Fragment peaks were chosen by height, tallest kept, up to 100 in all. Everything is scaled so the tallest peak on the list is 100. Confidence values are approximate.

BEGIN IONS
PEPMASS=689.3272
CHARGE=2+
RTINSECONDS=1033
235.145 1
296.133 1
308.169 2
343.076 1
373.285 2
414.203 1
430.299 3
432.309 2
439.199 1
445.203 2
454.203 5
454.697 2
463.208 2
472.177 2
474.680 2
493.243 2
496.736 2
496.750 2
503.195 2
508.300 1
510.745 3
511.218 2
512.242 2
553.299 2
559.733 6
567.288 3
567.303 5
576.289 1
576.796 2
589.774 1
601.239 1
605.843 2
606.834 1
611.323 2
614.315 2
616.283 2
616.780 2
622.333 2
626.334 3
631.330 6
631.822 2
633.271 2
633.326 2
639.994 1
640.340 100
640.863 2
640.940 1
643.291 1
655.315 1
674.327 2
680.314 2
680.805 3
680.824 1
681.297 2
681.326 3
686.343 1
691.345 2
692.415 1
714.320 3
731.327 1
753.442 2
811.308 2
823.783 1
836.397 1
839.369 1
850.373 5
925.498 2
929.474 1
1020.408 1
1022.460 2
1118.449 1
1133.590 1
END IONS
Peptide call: S[Phospho]RESSPSHGLLK
Conf.: likely, 80%
Alternative assignments: SRESS[Phospho]PSHGLLK [unlikely, 10%]; SRESSPS[Phospho]HGLLK [unlikely, 5%]; SRES[Phospho]SPSHGLLK [unlikely, 5%]
The doubt is over which residue is modified.
From protein: Deubiquitinating protein VCPIP1 (VCPIP1, Q96JH7) | Residues: 994-1005 | Protein's organism: Homo sapiens | Neutral mass: 1376.640 Da
Interpreted peaks for the leading candidate:
308.169 → HGL internal
373.285 → y3
430.299 → y4
454.203 → b9-H3PO4²⁺
474.680 → b8²⁺
503.195 → b9²⁺
510.745 → b10-H3PO4²⁺
559.733 → b10²⁺
567.288 → b11-H3PO4²⁺
616.283 → b11²⁺
616.780 → b11²⁺ M+1
640.340 → precursor-H3PO4²⁺
680.314 → precursor-H2O²⁺
680.824 → precursor-NH3²⁺
811.308 → b7
850.373 → b8-H3PO4
925.498 → y9
1118.449 → b10
1133.590 → b11-H3PO4

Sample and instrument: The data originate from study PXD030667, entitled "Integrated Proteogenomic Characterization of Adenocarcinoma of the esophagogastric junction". Organism: Homo sapiens. Protease for the digest: trypsin. Mass spectrometer: autoflex.